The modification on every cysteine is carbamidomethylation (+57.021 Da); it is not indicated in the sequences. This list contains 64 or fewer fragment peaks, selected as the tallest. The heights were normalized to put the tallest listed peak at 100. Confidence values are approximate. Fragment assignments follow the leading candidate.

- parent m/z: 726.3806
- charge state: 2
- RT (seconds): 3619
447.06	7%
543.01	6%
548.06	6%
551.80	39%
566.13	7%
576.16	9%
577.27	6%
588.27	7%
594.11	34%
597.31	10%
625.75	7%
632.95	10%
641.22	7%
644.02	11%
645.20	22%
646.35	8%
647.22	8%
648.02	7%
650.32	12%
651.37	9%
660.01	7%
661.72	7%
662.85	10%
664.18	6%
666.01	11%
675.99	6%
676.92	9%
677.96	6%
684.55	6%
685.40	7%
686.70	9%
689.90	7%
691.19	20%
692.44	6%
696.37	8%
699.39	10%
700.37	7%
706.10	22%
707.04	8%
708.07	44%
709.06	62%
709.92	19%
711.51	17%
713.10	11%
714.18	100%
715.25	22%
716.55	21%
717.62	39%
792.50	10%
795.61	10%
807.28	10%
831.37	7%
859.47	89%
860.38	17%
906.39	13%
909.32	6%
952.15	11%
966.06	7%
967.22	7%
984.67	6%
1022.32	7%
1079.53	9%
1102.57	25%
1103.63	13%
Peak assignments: 588.27 [y6+], 645.20 [y7+], 792.50 [y8+], 906.39 [y9+], 1102.57 [y11+], 551.80 [y11++], 447.06 [b4+], 807.28 [b7+], 717.62 [precursor-H2O++], 646.35 [y7+ 13C], 1103.63 [y11+ 13C]
Peptide call: YGEPVNFGTLVAGK
How sure: 90%
Could also be: none in contention
Formula: C67H102N16O20
Monoisotopic mass: 1450.7456 Da
Share of listed intensity explained: 20%
Cleavages seen: 6 of 13
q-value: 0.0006
Residues the ladder does not order: Y1-E3, T9-K14

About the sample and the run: Enzymatic digestion was performed using trypsin. The experiment used CID for fragmentation. Low-resolution MS/MS; allow 0.5 m/z on fragment masses.